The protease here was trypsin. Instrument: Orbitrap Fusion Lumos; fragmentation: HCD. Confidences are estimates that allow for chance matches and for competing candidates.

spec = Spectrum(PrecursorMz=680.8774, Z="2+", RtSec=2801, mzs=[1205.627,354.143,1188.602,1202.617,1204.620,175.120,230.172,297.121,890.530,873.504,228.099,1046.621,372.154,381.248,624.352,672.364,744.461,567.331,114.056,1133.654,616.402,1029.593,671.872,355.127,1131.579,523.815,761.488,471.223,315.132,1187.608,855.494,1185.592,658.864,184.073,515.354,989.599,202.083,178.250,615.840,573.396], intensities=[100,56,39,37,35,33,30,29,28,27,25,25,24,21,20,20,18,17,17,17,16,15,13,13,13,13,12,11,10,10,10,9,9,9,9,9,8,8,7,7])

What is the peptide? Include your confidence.
(ac)-ANSGVEQTK(tmt)R
Confidence: 99%

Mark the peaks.
b4-H2O 354.143, y1 175.120, cleaved tag 230.172, b3-H2O 297.121, y5 890.530, y5-NH3 873.504, b2 228.099, y7 1046.621, b4 372.154, y9++ 624.352, prec-NH3++ 672.364, y4-NH3 744.461, y8++ 567.331, b1 114.056, y8 1133.654, y3-NH3 616.402, y7-NH3 1029.593, prec-H2O++ 671.872, b4-NH3 355.127, y7++ 523.815, y4 761.488, b5 471.223, b3 315.132, internal-NS-H2O 184.073, y2-NH3 515.354, y6 989.599, internal-NS 202.083, y9-NH3++ 615.840

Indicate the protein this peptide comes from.
Cobalt transport protein CbiN (cbiN, B8FVC0), residues 2 to 11.

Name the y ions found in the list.
y1, y4, y5, y6, y7, y8 and y9.